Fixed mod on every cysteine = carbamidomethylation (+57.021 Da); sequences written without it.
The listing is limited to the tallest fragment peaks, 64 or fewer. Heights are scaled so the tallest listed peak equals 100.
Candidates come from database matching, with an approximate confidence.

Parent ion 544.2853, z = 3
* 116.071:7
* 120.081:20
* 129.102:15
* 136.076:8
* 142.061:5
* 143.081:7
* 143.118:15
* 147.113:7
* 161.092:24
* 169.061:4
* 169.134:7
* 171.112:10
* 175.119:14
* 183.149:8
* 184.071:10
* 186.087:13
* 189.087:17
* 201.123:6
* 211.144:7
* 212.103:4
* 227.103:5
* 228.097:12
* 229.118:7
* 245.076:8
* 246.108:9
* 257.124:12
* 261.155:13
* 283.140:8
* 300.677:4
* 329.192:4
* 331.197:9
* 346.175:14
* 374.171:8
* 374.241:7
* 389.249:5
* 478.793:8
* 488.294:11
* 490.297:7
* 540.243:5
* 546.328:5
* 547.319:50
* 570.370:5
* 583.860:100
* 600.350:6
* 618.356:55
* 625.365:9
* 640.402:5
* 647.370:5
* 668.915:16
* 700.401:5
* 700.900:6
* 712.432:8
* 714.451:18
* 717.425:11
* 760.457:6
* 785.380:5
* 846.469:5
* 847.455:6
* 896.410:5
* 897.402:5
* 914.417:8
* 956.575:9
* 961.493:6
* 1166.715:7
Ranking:
1. ANAAGTALDEVAGTLTR 99%
Modified residues: none
Chemical formula: C67H115N21O26
Calculated monoisotopic mass: 1629.8322 Da
Intensity explained: 31%
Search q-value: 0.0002
Order not fixed by the main ion series: A1-N2, A4-L8, L15-T16
Peak assignments: [(169.061, "b2-NH3"), (175.119, "y1"), (186.087, "b2"), (257.124, "b3"), (300.677, "y6-H2O 2+"), (389.249, "y3"), (490.297, "y4"), (540.243, "b7-NH3"), (547.319, "y5"), (600.350, "y6-H2O"), (618.356, "y6"), (700.401, "y7-NH3"), (717.425, "y7"), (785.380, "b9"), (846.469, "y8"), (896.410, "b10-H2O"), (897.402, "b10-NH3"), (914.417, "b10"), (961.493, "y9")]

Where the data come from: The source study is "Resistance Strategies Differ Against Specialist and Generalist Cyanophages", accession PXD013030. Sample details: organism: Synechococcus; treatment: uninfected. Digestion enzyme: trypsin. Acquired on Q Exactive with HCD.